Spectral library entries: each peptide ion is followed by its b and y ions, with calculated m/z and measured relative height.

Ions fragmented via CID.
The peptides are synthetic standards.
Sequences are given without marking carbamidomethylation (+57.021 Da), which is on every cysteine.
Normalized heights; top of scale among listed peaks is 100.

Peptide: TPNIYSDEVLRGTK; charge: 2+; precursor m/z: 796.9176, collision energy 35
305.182, 6 (y3)
313.151, 8 (b3)
426.235, 21 (b4)
461.283, 14 (y4)
502.772, 3 (y9^2)
574.367, 15 (y5)
584.304, 11 (y10^2)
589.298, 11 (b5)
640.846, 23 (y11^2)
644.830, 8 (b11^2)
673.436, 20 (y6)
676.330, 6 (b6)
697.867, 61 (y12^2)
723.865, 13 (b13^2)
746.394, 41 (y13^2)
802.478, 30 (y7)
917.505, 18 (y8)
920.400, 6 (b8)
1004.537, 59 (y9)
1019.468, 4 (b9)
1132.552, 4 (b10)
1167.600, 100 (y10)
1280.684, 18 (y11)
1288.653, 11 (b11)
1345.675, 3 (b12)
1394.727, 8 (y12)
1446.722, 6 (b13)

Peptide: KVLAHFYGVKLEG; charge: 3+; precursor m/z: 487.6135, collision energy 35
205.082, 1 (y2)
228.171, 2 (b2)
275.179, 7 (b5^2)
318.166, 3 (y3)
341.255, 2 (b3)
348.713, 13 (b6^2)
383.211, 4 (y7^2)
412.292, 3 (b4)
430.245, 15 (b7^2)
446.261, 7 (y4)
456.745, 18 (y8^2)
458.756, 5 (b8^2)
508.290, 9 (b9^2)
525.274, 10 (y9^2)
545.329, 3 (y5)
549.351, 30 (b5)
560.793, 10 (y10^2)
572.337, 6 (b10^2)
602.351, 45 (y6)
617.335, 35 (y11^2)
628.879, 12 (b11^2)
666.869, 100 (y12^2)
693.401, 2 (b12^2)
696.419, 2 (b6)
765.414, 32 (y7)
912.483, 8 (y8)
1015.572, 3 (b9)

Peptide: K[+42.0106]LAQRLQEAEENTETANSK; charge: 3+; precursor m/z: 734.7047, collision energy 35
234.145, 6 (y2)
284.197, 8 (b2)
320.200, 2 (b5^2)
348.188, 17 (y3)
355.234, 9 (b3)
375.685, 3 (y7^2)
419.225, 14 (y4)
432.707, 4 (y8^2)
440.772, 17 (b7^2)
483.293, 4 (b4)
497.228, 5 (y9^2)
505.293, 52 (b8^2)
520.273, 37 (y5)
540.812, 72 (b9^2)
561.749, 5 (y10^2)
597.268, 7 (y11^2)
605.333, 52 (b10^2)
639.394, 5 (b5)
649.315, 39 (y6)
661.789, 11 (y12^2)
669.854, 100 (b11^2)
725.818, 43 (y13^2)
726.876, 27 (b12^2)
750.363, 27 (y7)
752.478, 12 (b6)
777.400, 55 (b13^2)
841.921, 46 (b14^2)
860.411, 2 (y15^2)
864.406, 34 (y8)
880.536, 14 (b7)
892.445, 13 (b15^2)
924.440, 8 (y16^2)
927.963, 28 (b16^2)
959.959, 36 (y17^2)
984.985, 41 (b17^2)
993.448, 27 (y9)
1009.579, 12 (b8)
1016.501, 1 (y18^2)
1028.501, 19 (b18^2)
1080.616, 13 (b9)
1122.491, 18 (y10)
1193.528, 12 (y11)
1209.659, 8 (b10)
1322.571, 9 (y12)
1338.701, 7 (b11)

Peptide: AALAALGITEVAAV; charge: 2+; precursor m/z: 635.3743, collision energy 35
327.203, 6 (b4)
359.229, 6 (y4)
398.240, 18 (b5)
488.271, 12 (y5)
511.324, 59 (b6)
568.345, 35 (b7)
589.319, 100 (y6)
681.429, 82 (b8)
702.403, 6 (y7)
759.425, 47 (y8)
782.477, 12 (b9)
872.509, 47 (y9)
911.520, 12 (b10)
943.546, 18 (y10)
1010.588, 24 (b11)
1081.625, 47 (b12)
1152.662, 35 (b13)

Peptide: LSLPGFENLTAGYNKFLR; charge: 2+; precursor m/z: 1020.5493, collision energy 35
435.271, 2 (y3)
563.366, 2 (y4)
591.835, 1 (y10^2)
615.350, 2 (b6)
648.857, 2 (y11^2)
677.409, 5 (y5)
713.378, 3 (y12^2)
744.393, 1 (b7)
786.912, 4 (y13^2)
803.417, 9 (b15^2)
815.423, 5 (y14^2)
840.473, 5 (y6)
858.436, 4 (b8)
863.949, 100 (y15^2)
876.951, 3 (b16^2)
897.494, 16 (y7)
920.491, 23 (y16^2)
933.493, 4 (b17^2)
964.007, 11 (y17^2)
968.531, 17 (y8)
971.520, 10 (b9)
1069.579, 17 (y9)
1072.567, 3 (b10)
1143.604, 5 (b11)
1182.663, 7 (y10)
1200.626, 2 (b12)
1296.706, 13 (y11)
1425.749, 6 (y12)
1477.732, 2 (b14)
1572.817, 3 (y13)
1605.827, 7 (b15)
1629.838, 2 (y14)
1726.891, 8 (y15)
1752.896, 2 (b16)
1865.980, 4 (b17)